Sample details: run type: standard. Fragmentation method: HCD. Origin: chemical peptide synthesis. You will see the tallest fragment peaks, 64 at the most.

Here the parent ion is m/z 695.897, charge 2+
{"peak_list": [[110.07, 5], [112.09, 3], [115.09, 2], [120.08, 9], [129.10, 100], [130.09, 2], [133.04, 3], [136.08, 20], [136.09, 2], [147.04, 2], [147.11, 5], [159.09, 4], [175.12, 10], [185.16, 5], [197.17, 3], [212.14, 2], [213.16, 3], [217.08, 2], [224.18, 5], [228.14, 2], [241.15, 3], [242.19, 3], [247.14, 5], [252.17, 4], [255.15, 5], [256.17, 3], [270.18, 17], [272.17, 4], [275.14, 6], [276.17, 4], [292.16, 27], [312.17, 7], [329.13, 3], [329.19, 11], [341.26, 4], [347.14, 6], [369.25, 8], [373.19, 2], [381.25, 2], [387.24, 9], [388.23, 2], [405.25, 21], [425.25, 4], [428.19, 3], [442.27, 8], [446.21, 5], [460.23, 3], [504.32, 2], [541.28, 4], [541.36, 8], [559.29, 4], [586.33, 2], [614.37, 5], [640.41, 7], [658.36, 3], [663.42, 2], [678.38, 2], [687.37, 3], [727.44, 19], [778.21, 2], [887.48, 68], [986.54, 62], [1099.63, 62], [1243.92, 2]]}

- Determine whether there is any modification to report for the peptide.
  Yes, the peptide bears carbamidomethylation on C5.

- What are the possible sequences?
  YKLVC[Carbamidomethyl]SVVLGPR
Certainty: very strong

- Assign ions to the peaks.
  {"y8": 887.48, "y9": 986.54, "y10": 1099.63, "b2": 292.16, "b3": 405.25, "Imm-Y": 136.08, "y7": 727.44, "VLG internal": 270.18, "y3": 329.19, "y1": 175.12, "b3-H2O": 387.24, "y4": 442.27, "VVLG internal": 369.25, "y3-NH3": 312.17, "y6": 640.41, "b2-NH3": 275.14, "VC[Carbamidomethyl]S internal": 347.14, "y2-NH3": 255.15, "LV-CO internal": 185.16, "y11++": 614.37, "VC[Carbamidomethyl]SV internal": 446.21, "KLV internal": 341.26, "y4-NH3": 425.25, "y2": 272.17, "Imm-C(cam)": 133.04, "VC[Carbamidomethyl]S-H2O internal": 329.13, "LV internal": 213.16, "KL internal": 242.19, "Imm-R-NH3": 112.09, "LVC[Carbamidomethyl] internal": 373.19, "b3-NH3": 388.23, "b4": 504.32}